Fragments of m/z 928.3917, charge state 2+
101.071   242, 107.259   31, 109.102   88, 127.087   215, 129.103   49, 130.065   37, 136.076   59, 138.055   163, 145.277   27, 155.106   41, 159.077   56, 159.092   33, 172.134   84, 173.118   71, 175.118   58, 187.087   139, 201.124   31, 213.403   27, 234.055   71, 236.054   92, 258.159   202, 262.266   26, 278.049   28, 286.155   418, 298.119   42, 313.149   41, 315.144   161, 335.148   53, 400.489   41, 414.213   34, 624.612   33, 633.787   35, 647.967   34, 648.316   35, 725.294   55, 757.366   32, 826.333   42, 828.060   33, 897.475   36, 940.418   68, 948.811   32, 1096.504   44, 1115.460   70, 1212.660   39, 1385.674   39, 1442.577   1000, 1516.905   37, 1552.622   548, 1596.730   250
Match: VWQPDDSTTTC(+57.02)MVC(+57.02)R, very high, 99%
PTMs: carbamidomethylation on C11 and carbamidomethylation on C14; Chemical formula: C75H118N22O27S3; Monoisotopic mass: 1854.7699 Da; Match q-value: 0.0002; Protein: FYVE-type domain-containing protein (Tb09.211.1950, Q38DV9); Protein positions: 251-265; Species: Trypanosoma brucei; Order taken from the database: V1-W2, P4-D6, S7-T9, C11-V13
Fragment matches: 175.118 -> y(1), 335.148 -> y(2), 725.294 -> y(5), 826.333 -> y(6), 1115.460 -> y(9), 1442.577 -> y(12), 286.155 -> b(2), 414.213 -> b(3), 1552.622 -> y(13)-H2O, 258.159 -> a(2), 315.144 -> WQ internal, 101.071 -> imm. Q, 159.092 -> imm. W

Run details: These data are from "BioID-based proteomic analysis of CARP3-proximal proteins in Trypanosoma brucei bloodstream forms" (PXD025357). Organism: Trypanosoma brucei. Digested with trypsin. What were the spectra measured on? Q Exactive. Fragment m/z values are singly charged equivalents where a charge could be assigned, and as recorded otherwise.